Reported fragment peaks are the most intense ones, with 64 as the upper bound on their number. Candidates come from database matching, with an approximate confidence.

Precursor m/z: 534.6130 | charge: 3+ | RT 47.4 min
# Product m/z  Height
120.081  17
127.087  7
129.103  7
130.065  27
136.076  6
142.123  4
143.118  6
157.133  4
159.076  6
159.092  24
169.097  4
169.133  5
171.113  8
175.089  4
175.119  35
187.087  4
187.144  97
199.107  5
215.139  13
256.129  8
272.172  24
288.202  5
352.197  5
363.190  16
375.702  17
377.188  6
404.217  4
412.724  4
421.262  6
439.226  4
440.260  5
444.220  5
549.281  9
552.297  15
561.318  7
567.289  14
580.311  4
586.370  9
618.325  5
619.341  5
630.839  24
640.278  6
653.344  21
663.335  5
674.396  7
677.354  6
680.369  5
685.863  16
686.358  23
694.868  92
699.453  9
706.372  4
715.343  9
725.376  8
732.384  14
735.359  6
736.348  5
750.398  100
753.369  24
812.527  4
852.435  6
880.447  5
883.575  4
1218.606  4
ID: ITHSQWVPTMFVR - 99%
Elemental formula: C74H112N20O18S | Theoretical neutral mass: 1600.8184 Da | Precursor error: -0.8 ppm | Bond coverage: 9 of 12 | Order not shown by the fragments: I1-T2, M10-V12
Annotation: imm(F) 120.081, imm(W) 159.092, internal-PT-CO 171.113, y1 175.119, a2 187.144, internal-PT 199.107, b2 215.139, b3 352.197, y6^2 375.702, b6^2 377.188, b4 439.226, b5-H2O 549.281, y4 552.297, b5 567.289, y5 653.344, a6 725.376, y6-H2O 732.384, b6-H2O 735.359, b6-NH3 736.348, y6 750.398, b6 753.369, b7 852.435
Looks chimeric with: SPALIAVVAAR/2 at m/z 534.33, with b3 256.129, y6 586.370, y7 699.453, y9 883.575

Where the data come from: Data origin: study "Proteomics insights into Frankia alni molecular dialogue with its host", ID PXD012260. The sample is from Frankia alni ACN14a. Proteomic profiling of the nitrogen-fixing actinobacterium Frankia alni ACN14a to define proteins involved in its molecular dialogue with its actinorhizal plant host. Recorded for this sample: strain: ACN14a. The digest was prepared with trypsin. The experiment used Q Exactive as its mass spectrometer.